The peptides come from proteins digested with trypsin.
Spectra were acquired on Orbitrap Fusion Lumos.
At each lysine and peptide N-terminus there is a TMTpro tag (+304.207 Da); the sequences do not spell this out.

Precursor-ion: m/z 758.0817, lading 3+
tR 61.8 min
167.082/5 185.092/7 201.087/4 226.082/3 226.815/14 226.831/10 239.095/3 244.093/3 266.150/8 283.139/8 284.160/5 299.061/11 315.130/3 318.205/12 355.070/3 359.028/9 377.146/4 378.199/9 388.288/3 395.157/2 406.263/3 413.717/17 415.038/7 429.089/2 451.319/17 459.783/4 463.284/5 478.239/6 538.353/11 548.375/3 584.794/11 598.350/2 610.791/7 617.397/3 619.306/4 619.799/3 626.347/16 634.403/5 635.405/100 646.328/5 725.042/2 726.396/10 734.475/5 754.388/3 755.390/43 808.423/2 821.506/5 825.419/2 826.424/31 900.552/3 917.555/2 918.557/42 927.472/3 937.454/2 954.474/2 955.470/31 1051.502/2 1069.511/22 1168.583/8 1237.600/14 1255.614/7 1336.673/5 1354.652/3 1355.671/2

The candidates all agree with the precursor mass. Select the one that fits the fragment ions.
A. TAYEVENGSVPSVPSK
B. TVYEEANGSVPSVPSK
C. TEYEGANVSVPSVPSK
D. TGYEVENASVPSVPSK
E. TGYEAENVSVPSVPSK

E, which is TGYEAENVSVPSVPSK. Tally of matched b and y ions: 11 for A, 11 for B, 13 for C, 14 for D and 17 for E.

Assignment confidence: very high, 99%
Assigned peaks: {"167.082": "int(PS-H2O)", "185.092": "int(PS)", "201.087": "int(EA)", "226.082": "int(EN-H2O)", "244.093": "int(EN)", "266.150": "int(SVP-H2O)", "284.160": "int(SVP)", "315.130": "int(AEN)", "318.205": "y3^2+", "406.263": "b1", "451.319": "y1", "459.783": "y6^2+", "463.284": "b2", "538.353": "y2", "598.350": "a3", "617.397": "y3-H2O", "626.347": "b3", "635.405": "y3", "734.475": "y4", "755.390": "b4", "808.423": "b5-H2O", "821.506": "y5", "826.424": "b5", "900.552": "y6-H2O", "918.557": "y6", "927.472": "a6", "937.454": "b6-H2O", "955.470": "b6", "1051.502": "b7-H2O", "1069.511": "b7", "1168.583": "b8", "1237.600": "b9-H2O", "1255.614": "b9", "1336.673": "b10-H2O"}